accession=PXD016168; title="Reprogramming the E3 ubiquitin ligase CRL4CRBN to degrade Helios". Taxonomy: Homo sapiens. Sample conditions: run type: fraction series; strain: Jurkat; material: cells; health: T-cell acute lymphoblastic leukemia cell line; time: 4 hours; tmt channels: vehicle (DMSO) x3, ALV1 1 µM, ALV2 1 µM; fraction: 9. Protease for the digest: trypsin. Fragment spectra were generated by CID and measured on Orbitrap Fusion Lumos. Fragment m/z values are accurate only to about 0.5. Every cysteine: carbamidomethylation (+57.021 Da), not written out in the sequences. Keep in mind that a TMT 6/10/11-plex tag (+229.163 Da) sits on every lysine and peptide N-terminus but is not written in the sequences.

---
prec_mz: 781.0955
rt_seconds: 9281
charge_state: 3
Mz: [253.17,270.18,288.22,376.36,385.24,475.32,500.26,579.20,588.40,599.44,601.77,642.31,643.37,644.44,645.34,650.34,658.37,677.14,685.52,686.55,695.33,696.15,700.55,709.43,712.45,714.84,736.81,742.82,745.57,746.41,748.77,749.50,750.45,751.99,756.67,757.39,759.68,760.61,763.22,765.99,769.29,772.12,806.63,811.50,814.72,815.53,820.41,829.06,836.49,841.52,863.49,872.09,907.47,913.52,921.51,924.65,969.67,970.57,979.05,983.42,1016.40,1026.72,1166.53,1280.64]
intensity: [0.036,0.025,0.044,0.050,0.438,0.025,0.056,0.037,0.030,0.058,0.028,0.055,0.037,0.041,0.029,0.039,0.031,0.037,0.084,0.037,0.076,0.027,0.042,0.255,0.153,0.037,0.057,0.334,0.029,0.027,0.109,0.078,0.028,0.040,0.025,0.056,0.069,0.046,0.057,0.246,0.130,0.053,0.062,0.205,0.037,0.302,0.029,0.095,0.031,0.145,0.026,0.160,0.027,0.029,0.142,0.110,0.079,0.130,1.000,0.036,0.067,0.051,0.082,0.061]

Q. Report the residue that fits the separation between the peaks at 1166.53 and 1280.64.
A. The spacing of 114.11 matches asparagine (N), whose residue mass is 114.04.

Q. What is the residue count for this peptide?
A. Residues: 20.

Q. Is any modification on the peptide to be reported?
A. Modifications to report: none.

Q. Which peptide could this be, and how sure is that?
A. GYSLVSGGTDNHLVLVDLRP
P(correct): 99%

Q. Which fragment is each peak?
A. 385.24 -> y3, 500.26 -> y4, 599.44 -> y5, 712.45 -> y6, 811.50 -> y7, 924.65 -> y8, 588.40 -> y10++, 650.34 -> b4, 749.50 -> b5, 836.49 -> b6, 1166.53 -> b10, 1280.64 -> b11, 709.43 -> b12++, 765.99 -> b13++, 815.53 -> b14++, 872.09 -> b15++, 921.51 -> b16++, 979.05 -> b17++, 742.82 -> b19+++, 750.45 -> b5 isotope

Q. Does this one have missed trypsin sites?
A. Missed sites: 0.

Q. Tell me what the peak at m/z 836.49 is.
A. Peak at m/z 836.49, assigned b6: the first 6 residues (GYSLVS), charge 1+.

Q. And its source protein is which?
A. Serine hydroxymethyltransferase, mitochondrial (SHMT2, P34897), residues 369 to 388.

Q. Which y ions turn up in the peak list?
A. y3, y4, y5, y6, y7, y8 and y10.